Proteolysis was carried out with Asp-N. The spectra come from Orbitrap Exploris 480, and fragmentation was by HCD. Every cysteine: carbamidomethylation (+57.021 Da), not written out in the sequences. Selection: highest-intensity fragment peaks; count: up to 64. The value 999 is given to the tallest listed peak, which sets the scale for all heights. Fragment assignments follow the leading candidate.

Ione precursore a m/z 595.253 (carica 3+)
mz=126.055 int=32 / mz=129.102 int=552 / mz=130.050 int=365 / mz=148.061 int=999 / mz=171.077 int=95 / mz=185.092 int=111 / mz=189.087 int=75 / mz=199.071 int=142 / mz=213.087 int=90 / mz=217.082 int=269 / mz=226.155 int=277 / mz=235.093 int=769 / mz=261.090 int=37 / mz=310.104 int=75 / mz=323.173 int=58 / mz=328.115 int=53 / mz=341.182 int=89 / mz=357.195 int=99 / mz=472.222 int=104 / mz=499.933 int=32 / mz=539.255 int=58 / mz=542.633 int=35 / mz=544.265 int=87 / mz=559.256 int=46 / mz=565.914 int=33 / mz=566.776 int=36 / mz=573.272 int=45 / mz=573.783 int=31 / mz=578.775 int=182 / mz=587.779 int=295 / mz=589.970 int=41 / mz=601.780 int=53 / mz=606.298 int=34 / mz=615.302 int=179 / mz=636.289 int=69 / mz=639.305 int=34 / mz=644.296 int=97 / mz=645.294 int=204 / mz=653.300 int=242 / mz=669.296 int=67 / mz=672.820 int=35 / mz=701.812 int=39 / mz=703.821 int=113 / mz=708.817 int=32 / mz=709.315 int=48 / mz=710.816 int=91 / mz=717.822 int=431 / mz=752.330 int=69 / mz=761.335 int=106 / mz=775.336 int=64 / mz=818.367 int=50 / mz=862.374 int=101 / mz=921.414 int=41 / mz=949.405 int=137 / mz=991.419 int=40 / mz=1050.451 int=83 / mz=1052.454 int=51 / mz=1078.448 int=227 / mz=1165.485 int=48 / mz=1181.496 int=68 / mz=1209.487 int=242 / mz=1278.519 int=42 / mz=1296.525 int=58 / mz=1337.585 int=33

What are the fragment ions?
130.050 [y1-18], 148.061 [y1], 185.092 [a2], 213.087 [b2], 217.082 [y2-18], 226.155 [internal-PK], 235.093 [y2], 261.090 [internal-ME], 323.173 [b3-18], 341.182 [b3], 357.195 [internal-PKM], 472.222 [b4], 559.256 [b5], 573.272 [internal-PKMSE], 601.780 [b10^2], 636.289 [b11-18^2], 645.294 [b11^2], 701.812 [b12-18^2], 710.816 [b12^2], 775.336 [b13^2], 1078.448 [y9-18]

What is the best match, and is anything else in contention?
DPKMSETERQSMESE
ID confidence: 0.99

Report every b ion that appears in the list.
b2, b3, b4, b5, b10, b11, b12 and b13.

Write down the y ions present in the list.
y1 and y2.

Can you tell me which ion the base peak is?
Ion y1 is the peak at m/z 148.061: the last residue (E), charge 1+.

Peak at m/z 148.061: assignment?
The signal at m/z 148.061 is annotated y1: the last residue (E), charge 1+.